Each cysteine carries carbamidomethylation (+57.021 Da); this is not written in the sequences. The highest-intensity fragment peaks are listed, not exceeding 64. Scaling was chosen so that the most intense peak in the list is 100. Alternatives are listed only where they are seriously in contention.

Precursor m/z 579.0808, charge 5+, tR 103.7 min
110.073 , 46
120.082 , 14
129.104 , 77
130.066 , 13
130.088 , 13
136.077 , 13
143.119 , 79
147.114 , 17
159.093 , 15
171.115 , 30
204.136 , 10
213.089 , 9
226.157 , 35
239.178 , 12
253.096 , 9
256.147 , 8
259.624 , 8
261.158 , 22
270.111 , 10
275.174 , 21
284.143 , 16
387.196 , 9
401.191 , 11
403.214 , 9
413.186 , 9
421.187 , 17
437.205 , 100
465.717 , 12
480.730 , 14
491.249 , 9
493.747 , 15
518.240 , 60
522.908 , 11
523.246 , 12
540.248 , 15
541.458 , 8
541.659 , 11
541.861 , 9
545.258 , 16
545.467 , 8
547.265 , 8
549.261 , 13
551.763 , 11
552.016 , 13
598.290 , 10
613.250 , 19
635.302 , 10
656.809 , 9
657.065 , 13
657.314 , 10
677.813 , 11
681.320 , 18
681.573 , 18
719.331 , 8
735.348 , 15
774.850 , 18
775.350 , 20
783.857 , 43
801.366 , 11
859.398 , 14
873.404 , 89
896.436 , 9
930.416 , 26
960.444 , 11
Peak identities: {"147.114": "y1 +K", "204.136": "y2 +G", "275.174": "y3 +A", "491.249": "y5 +SE", "859.398": "y9", "960.444": "y10 +T", "480.730": "y10²⁺", "549.261": "y11²⁺ +H", "677.813": "y13²⁺ +WA", "783.857": "y15²⁺ +PD", "522.908": "y15³⁺", "896.436": "y17²⁺ +PK", "735.348": "y20³⁺ +PWE", "171.115": "b2 +GL", "129.104": "y1-H2O", "130.088": "y1-NH3", "387.196": "y4-NH3", "540.248": "y11-H2O²⁺", "774.850": "y15-H2O²⁺", "775.350": "y15-NH3²⁺", "143.119": "a2", "403.214": "int(PPAH)", "413.186": "int(PWE)", "421.187": "int(PAHD)", "518.240": "int(PPAHD)", "110.073": "Imm-H", "159.093": "Imm-W", "523.246": "y15³⁺ M+1"}
Proposed peptides:
#1 GLPPAHDPWEPKPDWAHTGSHSSEAGK: 90%
PTMs: none; Theoretical neutral mass: 2890.3423 Da; Error: +8.7 ppm; From protein: Na(+)/H(+) exchange regulatory cofactor NHE-RF2 (NHERF2, Q15599); Protein positions: 111-137; Observed mass: 2890.368 Da; Order taken from the database: G1-L2, P3-D7, P8-E10, P11-K12, P13-D14, W15-A16, G19-S22, S23-E24

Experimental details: The sample was prepared from Homo sapiens. The sample: material: cell line. Protease used: trypsin. For these spectra the fragmentation method was HCD.